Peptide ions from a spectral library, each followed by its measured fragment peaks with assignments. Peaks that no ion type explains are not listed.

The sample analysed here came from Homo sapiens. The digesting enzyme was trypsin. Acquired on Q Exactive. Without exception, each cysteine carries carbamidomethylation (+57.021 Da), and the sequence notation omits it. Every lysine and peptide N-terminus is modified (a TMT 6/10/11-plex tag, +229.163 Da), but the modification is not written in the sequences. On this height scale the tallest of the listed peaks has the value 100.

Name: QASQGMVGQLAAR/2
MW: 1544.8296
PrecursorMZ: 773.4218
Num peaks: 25
101.071 14 imm(Q)
104.053 12 imm(M)
112.087 9 imm(R-NH3)
158.092 16 y1-NH3
175.119 38 y1
186.087 20 internal QG
229.129 12 y2-NH3
230.170 100 intact tag
273.119 10 internal SQG
285.155 9 internal VGQ
300.166 10 y3-NH3
330.234 45 a1
358.229 54 b1
370.205 11 internal GQLA
401.270 9 a2
429.266 25 b2
615.362 9 y6
701.378 50 b5
832.417 26 b6
902.491 9 y9
931.487 8 b7
988.511 9 b8
1013.518 9 y10-NH3
1117.571 17 y11
1188.611 11 y12
Confidence: confident

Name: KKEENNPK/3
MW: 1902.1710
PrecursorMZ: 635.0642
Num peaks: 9
230.170 100 intact tag
376.276 41 y1
473.328 46 y2
587.371 9 y3
587.427 11 b1
601.888 10 b4^2
830.454 7 y5
1316.805 11 b5
1430.853 32 b6
Confidence: confident